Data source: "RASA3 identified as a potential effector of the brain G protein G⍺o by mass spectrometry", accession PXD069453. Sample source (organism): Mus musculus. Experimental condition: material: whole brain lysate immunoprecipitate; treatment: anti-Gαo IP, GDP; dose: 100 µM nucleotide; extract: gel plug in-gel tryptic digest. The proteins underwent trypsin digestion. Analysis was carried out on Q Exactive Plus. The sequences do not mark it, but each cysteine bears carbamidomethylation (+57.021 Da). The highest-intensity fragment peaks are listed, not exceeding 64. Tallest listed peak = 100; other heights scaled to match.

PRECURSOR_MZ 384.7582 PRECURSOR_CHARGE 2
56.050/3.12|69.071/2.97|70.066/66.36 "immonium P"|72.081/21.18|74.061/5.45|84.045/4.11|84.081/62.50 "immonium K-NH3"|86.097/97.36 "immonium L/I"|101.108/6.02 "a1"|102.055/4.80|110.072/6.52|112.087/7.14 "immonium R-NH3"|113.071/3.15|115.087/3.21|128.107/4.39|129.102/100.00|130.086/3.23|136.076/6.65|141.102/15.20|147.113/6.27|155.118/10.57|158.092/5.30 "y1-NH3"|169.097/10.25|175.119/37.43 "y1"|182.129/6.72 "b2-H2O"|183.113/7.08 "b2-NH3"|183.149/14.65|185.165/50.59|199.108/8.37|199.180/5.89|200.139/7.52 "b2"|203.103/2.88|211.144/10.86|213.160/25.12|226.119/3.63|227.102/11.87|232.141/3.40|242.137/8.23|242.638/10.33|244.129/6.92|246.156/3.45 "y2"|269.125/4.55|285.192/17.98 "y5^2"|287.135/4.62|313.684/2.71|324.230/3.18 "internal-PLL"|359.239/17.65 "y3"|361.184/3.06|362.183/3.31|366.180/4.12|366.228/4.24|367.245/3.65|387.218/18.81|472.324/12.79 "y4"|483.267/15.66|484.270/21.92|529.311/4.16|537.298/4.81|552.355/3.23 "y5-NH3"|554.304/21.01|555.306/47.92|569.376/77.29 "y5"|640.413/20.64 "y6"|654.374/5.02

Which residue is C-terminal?
Arginine, R.

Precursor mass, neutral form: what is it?
From (m/z − 1.00728) × 2 we get 767.502 Da.

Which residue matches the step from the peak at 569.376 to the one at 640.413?
Between the peaks lies a gap of 71.037, matching alanine (A), for which the residue mass is 71.037.

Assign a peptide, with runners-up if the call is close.
KAPLLAR
How sure: near certain
Runners-up: nothing close